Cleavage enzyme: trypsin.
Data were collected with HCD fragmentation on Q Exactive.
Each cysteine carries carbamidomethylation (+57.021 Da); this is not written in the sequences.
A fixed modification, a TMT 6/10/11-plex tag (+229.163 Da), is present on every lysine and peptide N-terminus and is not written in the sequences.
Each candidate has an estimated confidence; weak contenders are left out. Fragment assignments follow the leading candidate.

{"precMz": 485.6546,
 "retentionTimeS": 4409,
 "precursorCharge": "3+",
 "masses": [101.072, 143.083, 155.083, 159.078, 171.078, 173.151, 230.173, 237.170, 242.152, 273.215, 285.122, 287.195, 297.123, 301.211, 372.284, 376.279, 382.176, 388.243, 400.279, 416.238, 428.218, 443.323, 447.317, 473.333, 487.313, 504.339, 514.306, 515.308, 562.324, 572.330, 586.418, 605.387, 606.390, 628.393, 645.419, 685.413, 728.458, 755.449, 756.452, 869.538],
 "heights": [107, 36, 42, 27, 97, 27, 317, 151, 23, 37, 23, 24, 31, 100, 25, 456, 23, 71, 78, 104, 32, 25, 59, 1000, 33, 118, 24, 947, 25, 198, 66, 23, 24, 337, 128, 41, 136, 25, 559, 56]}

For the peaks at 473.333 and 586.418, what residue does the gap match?
Delta = 113.085; match: leucine or isoleucine (L/I) (residue mass 113.084).

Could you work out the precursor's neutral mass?
Taking the proton mass 1.00728 off the m/z and then multiplying by 3 gives 1453.942 Da.

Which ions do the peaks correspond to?
376.279 y1
473.333 y2
237.170 y2 2+
586.418 y3
301.211 b1
400.279 b2
515.308 b3
628.393 b4
756.452 b5
869.538 b6
273.215 a1
372.284 a2
487.313 a3
728.458 a5
242.152 LQ internal
101.072 imm. Q
230.173 intact tag

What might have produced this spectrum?
AVDLQILPK [almost certain, 99%]